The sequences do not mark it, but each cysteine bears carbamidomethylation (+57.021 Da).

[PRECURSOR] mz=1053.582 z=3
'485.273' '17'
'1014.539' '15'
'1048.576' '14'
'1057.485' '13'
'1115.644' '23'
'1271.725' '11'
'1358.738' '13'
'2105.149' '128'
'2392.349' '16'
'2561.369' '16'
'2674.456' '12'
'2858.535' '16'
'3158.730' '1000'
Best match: SVLGQLGITKVFSNGADLSGVTEEAPLKLSK (uncertain, 60%)
Fragment annotation:
- y10, 1115.644
- y12, 1271.725
- y13, 1358.738
- y25, 2561.369
- y26, 2674.456
- b5, 485.273
- parent, 3158.730

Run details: Organism of origin: Homo sapiens. Peptides were generated by digestion with trypsin. Data were collected on maXis.